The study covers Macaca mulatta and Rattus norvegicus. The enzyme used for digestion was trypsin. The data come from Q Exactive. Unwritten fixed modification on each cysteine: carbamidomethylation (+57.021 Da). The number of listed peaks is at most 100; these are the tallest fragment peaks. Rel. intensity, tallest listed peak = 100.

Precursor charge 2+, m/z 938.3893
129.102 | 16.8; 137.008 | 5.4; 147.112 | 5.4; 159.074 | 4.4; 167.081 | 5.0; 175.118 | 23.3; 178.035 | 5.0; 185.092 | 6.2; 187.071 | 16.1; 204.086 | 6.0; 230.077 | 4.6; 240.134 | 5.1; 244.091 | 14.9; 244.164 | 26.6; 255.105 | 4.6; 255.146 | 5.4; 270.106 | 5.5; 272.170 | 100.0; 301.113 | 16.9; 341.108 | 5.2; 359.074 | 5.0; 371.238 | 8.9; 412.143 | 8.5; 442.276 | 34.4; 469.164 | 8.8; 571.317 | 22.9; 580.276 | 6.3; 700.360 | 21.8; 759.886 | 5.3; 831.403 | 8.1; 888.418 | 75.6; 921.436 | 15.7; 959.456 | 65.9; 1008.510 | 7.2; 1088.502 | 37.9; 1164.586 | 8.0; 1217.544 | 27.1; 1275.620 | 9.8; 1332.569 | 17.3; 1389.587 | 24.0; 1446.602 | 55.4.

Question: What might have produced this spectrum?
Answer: AN[+0.9840]GGEGGDEEAGMEEAVPR
How sure: fairly confident, 95%

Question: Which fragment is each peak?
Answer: 272.17 [y2], 888.42 [y8], 959.46 [y9], 1446.60 [y14], 1088.50 [y10], 442.28 [y4], 1217.54 [y11], 1389.59 [y13], 175.12 [y1], 571.32 [y5], 700.36 [y6], 1332.57 [y12], 301.11 [b4], 187.07 [b2], 244.09 [b3], 371.24 [y3], 469.16 [b6-H2O], 412.14 [b5-H2O], 831.40 [y7], 255.15 [y2-NH3], 230.08 [internal N[+0.9840]GG], 159.07 [a2]